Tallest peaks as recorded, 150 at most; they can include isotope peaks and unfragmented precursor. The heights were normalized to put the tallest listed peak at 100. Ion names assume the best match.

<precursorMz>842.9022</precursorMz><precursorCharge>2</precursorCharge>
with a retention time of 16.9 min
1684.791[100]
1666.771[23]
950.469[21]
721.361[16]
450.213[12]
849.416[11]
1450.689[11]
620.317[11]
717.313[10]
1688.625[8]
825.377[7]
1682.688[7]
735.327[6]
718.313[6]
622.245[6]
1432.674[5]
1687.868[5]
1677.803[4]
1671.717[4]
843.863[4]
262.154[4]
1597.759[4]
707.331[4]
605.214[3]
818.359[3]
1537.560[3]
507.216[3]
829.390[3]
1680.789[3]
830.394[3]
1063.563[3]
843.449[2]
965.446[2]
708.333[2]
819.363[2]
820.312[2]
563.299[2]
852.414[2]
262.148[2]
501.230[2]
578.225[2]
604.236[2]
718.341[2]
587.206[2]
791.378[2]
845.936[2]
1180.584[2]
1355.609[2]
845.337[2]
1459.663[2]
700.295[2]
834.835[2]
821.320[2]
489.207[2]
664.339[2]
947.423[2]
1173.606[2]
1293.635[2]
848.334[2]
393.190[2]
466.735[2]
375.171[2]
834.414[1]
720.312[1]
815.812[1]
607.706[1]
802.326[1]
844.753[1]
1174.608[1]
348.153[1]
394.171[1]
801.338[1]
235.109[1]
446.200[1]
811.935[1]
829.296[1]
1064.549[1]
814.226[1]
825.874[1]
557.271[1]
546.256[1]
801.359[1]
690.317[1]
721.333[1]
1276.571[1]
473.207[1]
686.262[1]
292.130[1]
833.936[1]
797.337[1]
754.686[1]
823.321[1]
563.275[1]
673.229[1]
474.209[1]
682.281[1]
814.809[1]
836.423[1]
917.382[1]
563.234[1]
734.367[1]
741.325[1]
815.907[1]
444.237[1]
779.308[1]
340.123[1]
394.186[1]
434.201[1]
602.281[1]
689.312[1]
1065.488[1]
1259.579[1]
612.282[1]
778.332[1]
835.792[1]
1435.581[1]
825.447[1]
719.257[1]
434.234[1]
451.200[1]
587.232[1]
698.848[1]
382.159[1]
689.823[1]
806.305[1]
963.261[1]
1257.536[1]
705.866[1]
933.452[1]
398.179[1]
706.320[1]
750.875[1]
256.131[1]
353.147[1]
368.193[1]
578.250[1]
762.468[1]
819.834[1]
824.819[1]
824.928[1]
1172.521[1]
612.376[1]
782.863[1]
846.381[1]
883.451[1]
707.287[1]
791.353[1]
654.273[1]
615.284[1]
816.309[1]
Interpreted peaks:
ion	m/z
b2	235.109
y2	262.148
b3	292.130
b4-H2O	375.171
y3	393.190
y4	450.213
y9-H2O^2+	466.735
b5-H2O	489.207
b5	507.216
y5	563.299
b6-H2O	604.236
b6-NH3	605.214
y6	620.317
b6	622.245
a7	707.331
a7 M+1	708.333
b7-H2O	717.313
b7-H2O M+1	718.313
y7	721.361
b7	735.327
b8-H2O	818.359
b8-H2O M+1	819.363
y8	849.416
y9-NH3	933.452
b9-NH3	947.423
y9	950.469
y10	1063.563
b10	1065.488
y14-H2O	1432.674
y14	1450.689
y15	1597.759
p	1684.791
Match: SFGTNDLTQTGLGMSR (prob. 99%)
Chemical formula: C69H113N21O26S
Monoisotopic mass: 1683.7886 Da
Precursor error: +0.7 ppm
Matched intensity: 56%
Bonds covered: 13 of 15
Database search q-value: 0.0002
From protein: Pyruvate, phosphate dikinase (Amuc_1974, B2UNS1)
Neutral mass: 1683.790 Da
Residues the ladder does not order: T4-N5, S15-R16

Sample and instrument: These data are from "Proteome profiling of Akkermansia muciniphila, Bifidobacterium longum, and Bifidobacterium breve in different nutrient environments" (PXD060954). Species: Akkermansia muciniphila ATCC BAA-835. The peptides result from digestion with trypsin. The instrument used was timsTOF Pro.